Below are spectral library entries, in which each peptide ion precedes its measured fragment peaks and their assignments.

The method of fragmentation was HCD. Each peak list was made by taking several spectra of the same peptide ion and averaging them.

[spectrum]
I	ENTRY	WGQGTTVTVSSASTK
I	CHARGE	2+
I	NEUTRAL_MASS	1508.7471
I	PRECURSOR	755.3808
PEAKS
Peak: 107.4399 / 4,
Peak: 113.5713 / 6,
Peak: 122.0803 / 7,
Peak: 129.1017 / 15 y1-H2O,
Peak: 130.0644 / 18,
Peak: 130.0864 / 4 y1-NH3,
Peak: 132.0802 / 7,
Peak: 136.0754 / 4,
Peak: 147.1120 / 5 y1,
Peak: 159.0912 / 95 imm W,
Peak: 170.0591 / 16,
Peak: 173.1280 / 7 TV-CO internal,
Peak: 186.0873 / 6 GQ internal,
Peak: 199.0860 / 4,
Peak: 201.1215 / 5 TV internal,
Peak: 211.1248 / 4,
Peak: 227.0810 / 6,
Peak: 244.1071 / 19 b2,
Peak: 246.5590 / 4,
Peak: 248.1591 / 15 y2,
Peak: 261.1335 / 8,
Peak: 272.2584 / 4,
Peak: 335.1905 / 25 y3,
Peak: 338.1089 / 7,
Peak: 353.1446 / 5,
Peak: 354.1407 / 5,
Peak: 355.1374 / 19 b3-NH3,
Peak: 372.1648 / 27 b3,
Peak: 395.1356 / 4,
Peak: 406.2265 / 5 y4,
Peak: 412.1606 / 6 b4-NH3,
Peak: 454.3346 / 4,
Peak: 491.2177 / 5,
Peak: 493.2573 / 8 y5,
Peak: 495.1979 / 7,
Peak: 580.2928 / 36 y6,
Peak: 596.2471 / 6,
Peak: 611.2981 / 7,
Peak: 613.2717 / 6 b6-H2O,
Peak: 614.2564 / 6 b6-NH3,
Peak: 624.8220 / 19 y13-H2O++,
Peak: 679.3541 / 30 y7,
Peak: 729.3496 / 6,
Peak: 737.3632 / 4,
Peak: 737.8541 / 21,
Peak: 746.3721 / 9 precursor-H2O++,
Peak: 746.8616 / 22 precursor-NH3++,
Peak: 780.4076 / 100 y8,
Peak: 879.4750 / 46 y9,
Peak: 980.5231 / 60 y10,
Peak: 981.5134 / 16 y10 isotope,
Peak: 1081.5624 / 20 y11,
Peak: 1138.5905 / 62 y12,
Peak: 1266.6561 / 5 y13,
Peak: 1270.4727 / 5,
Peak: 1306.6821 / 5,
Peak: 1323.6694 / 29 y14
P(correct): 0.99